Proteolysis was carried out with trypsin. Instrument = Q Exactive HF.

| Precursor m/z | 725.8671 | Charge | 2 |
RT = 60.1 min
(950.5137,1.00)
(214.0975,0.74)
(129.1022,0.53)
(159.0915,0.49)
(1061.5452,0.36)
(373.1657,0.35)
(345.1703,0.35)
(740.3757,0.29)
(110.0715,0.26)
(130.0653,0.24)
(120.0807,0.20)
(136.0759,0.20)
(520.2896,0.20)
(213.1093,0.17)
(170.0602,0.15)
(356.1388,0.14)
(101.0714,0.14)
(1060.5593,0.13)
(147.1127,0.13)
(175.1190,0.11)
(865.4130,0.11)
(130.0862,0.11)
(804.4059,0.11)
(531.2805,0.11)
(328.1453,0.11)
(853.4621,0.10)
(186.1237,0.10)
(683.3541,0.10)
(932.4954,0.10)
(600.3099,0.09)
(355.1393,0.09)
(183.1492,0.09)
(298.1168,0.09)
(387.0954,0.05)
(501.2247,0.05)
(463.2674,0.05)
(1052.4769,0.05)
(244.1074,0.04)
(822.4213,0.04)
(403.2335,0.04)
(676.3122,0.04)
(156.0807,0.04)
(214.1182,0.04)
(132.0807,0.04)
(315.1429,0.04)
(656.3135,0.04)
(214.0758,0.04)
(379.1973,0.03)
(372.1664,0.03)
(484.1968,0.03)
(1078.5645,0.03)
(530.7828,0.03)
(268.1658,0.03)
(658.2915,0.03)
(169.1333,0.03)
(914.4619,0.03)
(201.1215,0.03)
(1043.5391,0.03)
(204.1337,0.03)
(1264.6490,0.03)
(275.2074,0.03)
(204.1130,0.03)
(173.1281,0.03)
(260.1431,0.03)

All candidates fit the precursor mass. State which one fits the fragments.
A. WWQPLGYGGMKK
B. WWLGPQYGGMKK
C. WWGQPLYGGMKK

Best fit: A
The b and y ion matches total 12 for A, 8 for B and 8 for C.

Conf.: 99%
Assignments: 101.0714 is Q immonium, 129.1022 is y1-H2O, 130.0862 is y1-NH3, 136.0759 is Y immonium, 147.1127 is y1, 159.0915 is W immonium, 260.1431 is internal MK, 268.1658 is internal PLG, 275.2074 is y2, 315.1429 is internal WQ, 345.1703 is a2, 373.1657 is b2, 463.2674 is y4, 484.1968 is b3-NH3, 501.2247 is b3, 520.2896 is y5, 531.2805 is y10-NH3(2+), 683.3541 is y6, 740.3757 is y7, 853.4621 is y8, 950.5137 is y9, 1061.5452 is y10-NH3, 1078.5645 is y10, 1264.6490 is y11